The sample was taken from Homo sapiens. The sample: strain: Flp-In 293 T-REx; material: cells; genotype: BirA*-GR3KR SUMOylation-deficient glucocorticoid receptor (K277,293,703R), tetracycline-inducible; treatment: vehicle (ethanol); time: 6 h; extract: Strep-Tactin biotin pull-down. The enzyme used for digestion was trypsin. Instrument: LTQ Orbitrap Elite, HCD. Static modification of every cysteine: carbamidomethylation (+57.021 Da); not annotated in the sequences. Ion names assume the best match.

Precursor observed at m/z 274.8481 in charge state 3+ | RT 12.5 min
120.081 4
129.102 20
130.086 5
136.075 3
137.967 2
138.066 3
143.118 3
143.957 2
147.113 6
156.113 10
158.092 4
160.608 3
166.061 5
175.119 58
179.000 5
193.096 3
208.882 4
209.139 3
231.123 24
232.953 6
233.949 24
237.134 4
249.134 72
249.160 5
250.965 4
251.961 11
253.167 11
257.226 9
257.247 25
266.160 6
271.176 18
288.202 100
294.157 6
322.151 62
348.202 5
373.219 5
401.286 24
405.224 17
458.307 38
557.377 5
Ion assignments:
y(1): 175.119
y(2): 288.202
y(3): 401.286
y(4): 458.307
y(5): 557.377
b(2): 266.160
y(1)-NH3: 158.092
y(2)-NH3: 271.176
b(2)-NH3: 249.134
b(3)-NH3: 348.202
b(4)-NH3: 405.224
internal HV-CO: 209.139
internal HV: 237.134
internal HVG: 294.157
Match: KHVGLLR, probability 99%
Chemical formula: C37H67N13O8
Precursor error: -1.3 ppm
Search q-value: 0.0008
Source protein: Double-strand break repair protein MRE11 (MRE11, P49959)
Location: 282-288
Species: Homo sapiens
Precursor neutral mass: 821.522 Da
Residues the ladder does not order: K1-H2